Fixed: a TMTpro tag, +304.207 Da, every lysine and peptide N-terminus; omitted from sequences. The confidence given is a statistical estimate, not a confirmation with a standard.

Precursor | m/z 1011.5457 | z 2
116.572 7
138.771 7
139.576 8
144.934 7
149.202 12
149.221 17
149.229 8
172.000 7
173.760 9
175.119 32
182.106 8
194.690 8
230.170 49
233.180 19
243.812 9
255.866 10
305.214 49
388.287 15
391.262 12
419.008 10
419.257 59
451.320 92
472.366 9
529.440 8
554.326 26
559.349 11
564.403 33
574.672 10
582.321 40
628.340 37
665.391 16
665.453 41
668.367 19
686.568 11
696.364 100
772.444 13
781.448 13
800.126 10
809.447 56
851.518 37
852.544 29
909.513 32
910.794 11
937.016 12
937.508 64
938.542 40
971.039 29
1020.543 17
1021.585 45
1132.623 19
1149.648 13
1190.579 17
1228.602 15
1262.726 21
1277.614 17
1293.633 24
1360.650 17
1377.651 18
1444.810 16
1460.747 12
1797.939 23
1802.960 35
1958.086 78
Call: NYNLQM[Oxidation]SGETLK, probability 0.99
Calculated monoisotopic mass: 2021.0749 Da
Precursor mass error: +1.0 ppm
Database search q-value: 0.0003
Protein: Ryanodine receptor 1 (Ryr1, E9PZQ0)
Protein positions: 920-931
Taxon: Mus musculus
Peak labels:
tag ion: 305.214
a1: 391.262
b1: 419.257
y1: 451.320
a2: 554.326
y2: 564.403
b2: 582.321
y3: 665.453
a3: 668.367
b3: 696.364
a4: 781.448
b4: 809.447
y5: 851.518
a5: 909.513
b5: 937.508
y6: 938.542
b6-CH4SO: 1020.543
y7-CH4SO: 1021.585
y8-CH4SO: 1149.648
b8: 1228.602
y9-CH4SO: 1262.726
b9-CH4SO: 1293.633

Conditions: Taxonomy: Mus musculus. Sample conditions: strain: C57BL/6J; genotype: wild type; mixed in run: ages 6, 15, 24 and 30 months. Peptides were generated by digestion with trypsin. The experiment used Orbitrap Fusion Lumos as its mass spectrometer.